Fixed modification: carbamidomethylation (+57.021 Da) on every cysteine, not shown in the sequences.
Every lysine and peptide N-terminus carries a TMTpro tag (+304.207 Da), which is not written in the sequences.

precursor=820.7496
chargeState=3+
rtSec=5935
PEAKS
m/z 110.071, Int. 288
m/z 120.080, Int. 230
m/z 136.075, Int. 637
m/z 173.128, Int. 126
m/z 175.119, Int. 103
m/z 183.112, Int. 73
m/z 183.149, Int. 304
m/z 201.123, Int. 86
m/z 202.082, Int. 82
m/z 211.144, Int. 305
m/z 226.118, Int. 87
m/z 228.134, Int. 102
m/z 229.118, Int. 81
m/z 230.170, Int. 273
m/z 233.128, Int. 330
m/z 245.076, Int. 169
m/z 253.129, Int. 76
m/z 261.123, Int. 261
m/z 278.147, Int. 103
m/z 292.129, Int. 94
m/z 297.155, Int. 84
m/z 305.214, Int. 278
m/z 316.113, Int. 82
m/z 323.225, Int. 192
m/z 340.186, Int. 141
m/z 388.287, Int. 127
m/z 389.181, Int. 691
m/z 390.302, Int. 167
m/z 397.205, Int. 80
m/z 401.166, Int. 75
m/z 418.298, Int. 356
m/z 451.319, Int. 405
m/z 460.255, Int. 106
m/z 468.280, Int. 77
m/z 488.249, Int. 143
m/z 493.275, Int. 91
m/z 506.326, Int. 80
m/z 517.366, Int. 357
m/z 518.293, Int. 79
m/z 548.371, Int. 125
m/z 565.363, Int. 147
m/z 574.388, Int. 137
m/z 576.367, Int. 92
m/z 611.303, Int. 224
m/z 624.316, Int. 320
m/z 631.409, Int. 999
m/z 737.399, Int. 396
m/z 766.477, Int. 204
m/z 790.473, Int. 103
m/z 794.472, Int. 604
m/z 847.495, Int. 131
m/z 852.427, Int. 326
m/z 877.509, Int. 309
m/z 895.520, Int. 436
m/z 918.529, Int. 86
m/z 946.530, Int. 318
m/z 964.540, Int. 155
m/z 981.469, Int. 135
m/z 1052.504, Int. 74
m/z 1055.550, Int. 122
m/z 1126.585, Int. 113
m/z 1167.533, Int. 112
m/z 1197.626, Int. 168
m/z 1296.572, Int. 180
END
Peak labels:
y1+ 451.319
y2+ 565.363
y4+ 790.473
y5+ 847.495
y6+ 918.529
b2+ 493.275
b3+ 624.316
b4+ 737.399
b5+ 852.427
b6+ 981.469
b7+ 1052.504
b8+ 1167.533
b9+ 1296.572
int AGP 226.118
int VAG 228.134
int DEA 316.113
imm(F) 120.080
cleaved tag 305.214
Best hit: GMMIDEADEFVAGPQNK
Confidence in the match: 99%
Chemical formula: C94[13C]14H172N22[15N]4O34S2; Theoretical neutral mass: 2459.2322 Da; Cleavages seen: 13 of 16; Source protein: Integrator complex subunit 6 (Ints6, Q6PCM2); Residues: 624-640; Residues the ladder does not order: G1-M2, F10-V11, P14-Q15

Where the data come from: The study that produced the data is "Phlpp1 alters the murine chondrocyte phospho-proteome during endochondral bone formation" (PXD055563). Species of origin: Mus musculus. The sample: material: chondrocytes; extract: total protein (unenriched); fraction: 09. The digesting enzyme was trypsin. Spectra were acquired on Orbitrap Fusion Lumos.